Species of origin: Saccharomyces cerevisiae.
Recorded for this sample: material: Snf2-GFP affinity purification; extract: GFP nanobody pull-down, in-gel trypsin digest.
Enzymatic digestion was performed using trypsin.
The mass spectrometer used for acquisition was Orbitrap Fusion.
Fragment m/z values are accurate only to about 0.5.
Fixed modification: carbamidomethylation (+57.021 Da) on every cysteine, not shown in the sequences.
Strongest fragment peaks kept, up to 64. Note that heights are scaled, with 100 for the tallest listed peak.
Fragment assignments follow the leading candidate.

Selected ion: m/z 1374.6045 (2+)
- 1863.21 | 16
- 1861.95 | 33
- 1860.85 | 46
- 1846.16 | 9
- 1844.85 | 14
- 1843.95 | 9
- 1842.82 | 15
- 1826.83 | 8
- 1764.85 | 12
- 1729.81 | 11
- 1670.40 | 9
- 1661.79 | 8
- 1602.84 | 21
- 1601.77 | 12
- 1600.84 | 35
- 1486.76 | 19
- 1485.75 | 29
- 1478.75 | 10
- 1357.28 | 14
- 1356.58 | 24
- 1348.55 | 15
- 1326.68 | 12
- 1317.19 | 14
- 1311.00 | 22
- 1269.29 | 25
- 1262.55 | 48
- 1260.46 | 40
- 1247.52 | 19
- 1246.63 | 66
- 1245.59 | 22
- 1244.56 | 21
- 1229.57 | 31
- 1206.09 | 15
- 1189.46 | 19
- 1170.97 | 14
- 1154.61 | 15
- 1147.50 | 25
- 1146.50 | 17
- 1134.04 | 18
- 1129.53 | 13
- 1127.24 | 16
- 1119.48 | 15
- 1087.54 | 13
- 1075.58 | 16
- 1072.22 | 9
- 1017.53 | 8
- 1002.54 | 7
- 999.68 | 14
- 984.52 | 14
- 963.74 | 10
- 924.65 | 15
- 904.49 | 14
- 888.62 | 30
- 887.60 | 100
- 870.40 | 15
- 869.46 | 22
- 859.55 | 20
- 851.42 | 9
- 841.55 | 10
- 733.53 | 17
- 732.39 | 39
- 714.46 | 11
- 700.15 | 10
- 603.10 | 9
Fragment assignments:
mz,ion
714.46,y(7)-H2O
732.39,y(7)
733.53,y(7) M+1
859.55,a(7)
869.46,b(7)-H2O
887.60,b(7)
888.62,b(7) M+1
904.49,y(9)
984.52,b(8)
999.68,y(19)^2 or b(18)-H2O^2
1129.53,y(11)-H2O or b(20)^2
1147.50,y(11)
1170.97,y(22)^2
1244.56,y(12)-H2O
1262.55,y(12)
1478.75,y(14)
1485.75,b(13)
1486.76,b(13) M+1
1600.84,b(14)
1601.77,b(14) M+1
1729.81,b(15)
1826.83,b(16)-NH3
1842.82,y(18)-H2O
1843.95,y(18)-H2O M+1
1860.85,y(18)
1861.95,y(18) M+1
Sequences that fit:
1) KYDEITHPPSTTDDENGDKNDNGGK isolated at M+1 | 99%
Modifications: none
Molecular formula: C112H171N33O48
Theoretical neutral mass: 2746.1954 Da
Matched intensity: 50%
Bond coverage: 9 of 24
Observed mass: 2747.194 Da (M+1 peak)
Order taken from the database: K1-D3, E4-H7, P9-T11, T12-D13, G17-D18, K19-K25